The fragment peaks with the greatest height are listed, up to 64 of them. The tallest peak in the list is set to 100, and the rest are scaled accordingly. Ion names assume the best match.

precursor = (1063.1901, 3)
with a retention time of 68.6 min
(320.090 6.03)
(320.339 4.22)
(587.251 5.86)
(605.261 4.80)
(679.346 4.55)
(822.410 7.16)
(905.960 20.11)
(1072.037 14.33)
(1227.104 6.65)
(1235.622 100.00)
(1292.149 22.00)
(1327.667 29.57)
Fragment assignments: y16 2+ 905.960, y19 2+ +ANF 1072.037, y22 2+ +PMV 1235.622, y23 2+ +L 1292.149, y24 2+ +A 1327.667, b3 +GM(+15.99)D 320.090, b6 +TLA 605.261, y22-NH3 2+ 1227.104, b6-H2O 587.251
ID: GM(+15.99)DTLALPMVANFPAPPTEEASTAIWRER
How sure: 60%
Competing matches: -
Observed mass: 3186.548 Da

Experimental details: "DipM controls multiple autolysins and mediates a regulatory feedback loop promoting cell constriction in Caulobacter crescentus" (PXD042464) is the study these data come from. Organism(s): Caulobacter vibrioides. Conditions of this sample: strain: NA1000 derivative; material: cells; extract: anti-FLAG co-immunoprecipitation after formaldehyde crosslinking. Proteins were subjected to digestion with trypsin. Note that the data were acquired on Q Exactive Plus with HCD fragmentation.